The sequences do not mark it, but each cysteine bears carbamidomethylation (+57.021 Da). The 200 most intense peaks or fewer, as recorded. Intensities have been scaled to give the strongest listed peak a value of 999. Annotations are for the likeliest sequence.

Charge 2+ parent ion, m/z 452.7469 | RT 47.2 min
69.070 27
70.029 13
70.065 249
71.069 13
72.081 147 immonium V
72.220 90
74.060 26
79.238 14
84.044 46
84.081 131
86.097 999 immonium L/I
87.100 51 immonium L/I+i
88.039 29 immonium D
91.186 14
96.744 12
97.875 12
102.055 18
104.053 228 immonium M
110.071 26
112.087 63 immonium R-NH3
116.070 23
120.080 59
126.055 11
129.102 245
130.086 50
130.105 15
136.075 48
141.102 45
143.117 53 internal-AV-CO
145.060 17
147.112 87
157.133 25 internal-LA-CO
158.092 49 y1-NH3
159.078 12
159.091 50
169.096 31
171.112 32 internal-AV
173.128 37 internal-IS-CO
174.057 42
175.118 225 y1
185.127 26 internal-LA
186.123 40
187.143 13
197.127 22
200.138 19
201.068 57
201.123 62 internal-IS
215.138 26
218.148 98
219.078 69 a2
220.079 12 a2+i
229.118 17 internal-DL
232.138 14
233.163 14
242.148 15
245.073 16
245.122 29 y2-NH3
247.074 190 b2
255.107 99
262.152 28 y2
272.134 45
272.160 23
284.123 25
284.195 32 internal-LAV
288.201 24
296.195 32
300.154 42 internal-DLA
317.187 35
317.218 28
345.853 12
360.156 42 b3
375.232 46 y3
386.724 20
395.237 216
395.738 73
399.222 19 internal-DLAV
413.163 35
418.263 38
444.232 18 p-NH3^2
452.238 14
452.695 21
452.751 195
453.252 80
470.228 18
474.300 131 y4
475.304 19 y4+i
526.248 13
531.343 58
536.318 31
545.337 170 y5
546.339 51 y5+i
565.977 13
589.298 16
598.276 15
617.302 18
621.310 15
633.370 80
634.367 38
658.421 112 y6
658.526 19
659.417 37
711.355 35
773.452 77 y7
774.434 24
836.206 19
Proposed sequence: MDLAVISR
Estimated confidence: near certain
Chemical formula: C38H69N11O12S | Precursor error: -6.1 ppm | Intensity explained: 49% | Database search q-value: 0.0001 | Organism: Nitrospira moscoviensis

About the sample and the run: The specimen is from Nitrospira moscoviensis. Soluble proteins: bead/sonication lysis, TCA precipitation, urea, DTT/IAM, trypsin, high pH RP fractionation (8 fractions). Membranes: French press, ultracentrifugation, DDM solubilisation, LysC/trypsin/chymotrypsin digests, Oasis HLB. Nano-LC DDA on Q Exactive Plus, duplicate injections. Protein cleavage by trypsin.